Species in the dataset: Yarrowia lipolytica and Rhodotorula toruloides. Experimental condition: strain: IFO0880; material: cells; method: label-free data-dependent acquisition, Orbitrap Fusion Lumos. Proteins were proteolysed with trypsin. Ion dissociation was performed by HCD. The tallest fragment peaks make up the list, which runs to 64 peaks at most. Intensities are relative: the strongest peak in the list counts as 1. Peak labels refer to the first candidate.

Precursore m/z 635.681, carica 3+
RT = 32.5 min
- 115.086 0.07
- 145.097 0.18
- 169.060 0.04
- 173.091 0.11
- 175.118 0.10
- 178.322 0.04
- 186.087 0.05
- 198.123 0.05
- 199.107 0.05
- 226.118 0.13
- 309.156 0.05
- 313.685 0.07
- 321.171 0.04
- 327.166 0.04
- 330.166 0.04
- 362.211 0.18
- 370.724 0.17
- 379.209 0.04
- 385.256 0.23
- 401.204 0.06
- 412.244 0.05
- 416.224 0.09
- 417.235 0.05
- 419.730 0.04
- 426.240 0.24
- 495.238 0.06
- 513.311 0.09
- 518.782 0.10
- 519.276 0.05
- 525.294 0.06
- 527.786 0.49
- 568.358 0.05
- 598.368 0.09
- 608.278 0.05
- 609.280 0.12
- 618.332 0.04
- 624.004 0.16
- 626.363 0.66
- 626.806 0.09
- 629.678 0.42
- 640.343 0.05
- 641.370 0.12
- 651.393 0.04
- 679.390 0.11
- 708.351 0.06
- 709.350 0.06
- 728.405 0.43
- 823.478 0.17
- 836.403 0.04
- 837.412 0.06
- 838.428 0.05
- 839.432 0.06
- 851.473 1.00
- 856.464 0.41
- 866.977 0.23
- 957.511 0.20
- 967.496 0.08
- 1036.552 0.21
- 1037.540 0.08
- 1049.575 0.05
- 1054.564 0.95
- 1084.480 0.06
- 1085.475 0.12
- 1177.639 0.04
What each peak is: [(175.12, "y1"), (385.26, "y3"), (513.31, "y4"), (641.37, "y5"), (728.41, "y6"), (856.46, "y7"), (957.51, "y8"), (1054.56, "y9"), (527.79, "y9(2+)"), (640.34, "y11(2+)"), (866.98, "y15(2+)"), (173.09, "b2"), (416.22, "b4"), (626.36, "b6"), (313.69, "b6(2+)"), (362.21, "b7(2+)"), (851.47, "b8"), (426.24, "b8(2+)"), (1049.58, "b10"), (525.29, "b10(2+)"), (1177.64, "b11"), (839.43, "y7-NH3"), (419.73, "y7-H2O(2+)"), (1036.55, "y9-H2O"), (1037.54, "y9-NH3"), (518.78, "y9-H2O(2+)"), (519.28, "y9-NH3(2+)"), (417.24, "b8-H2O(2+)"), (145.10, "a2"), (598.37, "a6"), (823.48, "a8"), (629.68, "precursor-H2O(3+)"), (198.12, "internal PQ-CO"), (199.11, "internal PT"), (226.12, "internal PQ"), (309.16, "internal QPT-H2O"), (327.17, "internal QPT")]
Likeliest peptide: TASRPLPQPTQSQQPIR - 0.99
Modified residues: none
Formula: C81H137N27O26
Theoretical neutral mass: 1904.0228 Da
Neutral mass: 1904.021 Da
Residues whose order the peaks leave open: T1-A2, S3-R4, P5-L6, P15-I16